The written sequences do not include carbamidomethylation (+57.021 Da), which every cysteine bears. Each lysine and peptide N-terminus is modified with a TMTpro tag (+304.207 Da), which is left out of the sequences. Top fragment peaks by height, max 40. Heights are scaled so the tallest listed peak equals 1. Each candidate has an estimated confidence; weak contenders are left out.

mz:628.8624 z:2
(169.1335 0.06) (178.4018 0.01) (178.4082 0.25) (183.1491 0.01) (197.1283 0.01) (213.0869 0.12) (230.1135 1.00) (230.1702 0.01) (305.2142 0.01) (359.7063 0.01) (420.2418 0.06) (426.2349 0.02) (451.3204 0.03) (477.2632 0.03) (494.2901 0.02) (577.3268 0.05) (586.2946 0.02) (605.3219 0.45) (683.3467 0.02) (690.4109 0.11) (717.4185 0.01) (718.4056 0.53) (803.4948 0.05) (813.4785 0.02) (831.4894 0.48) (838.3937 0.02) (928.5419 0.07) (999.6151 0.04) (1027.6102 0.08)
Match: DGQILPVPN
ID confidence: near certain, 99%
Modified residues: only the fixed ones
Molecular formula: C50[13C]7H94N12[15N]2O17
Mass error: +0.4 ppm
Explained intensity: 88%
Backbone bonds with an ion: 7 of 8
Source protein: Protein RCC2 (RCC2, Q9P258)
Organism: Homo sapiens
Termini: one end was not made by the enzyme
Residues whose order the peaks leave open: P8-N9
Fragment ions: 230.11 [y2], 426.23 [y4], 420.24 [b1], 477.26 [b2], 605.32 [b3], 718.41 [b4], 831.49 [b5], 928.54 [b6], 1027.61 [b7], 213.09 [y2-NH3], 813.48 [b5-H2O], 577.33 [a3], 690.41 [a4], 803.49 [a5], 999.62 [a7], 169.13 [int. PV-CO], 197.13 [int. PV], 305.21 [intact tag]

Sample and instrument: Organism of origin: Homo sapiens. Digested with trypsin. How were the spectra acquired? On Orbitrap Fusion Lumos, using HCD.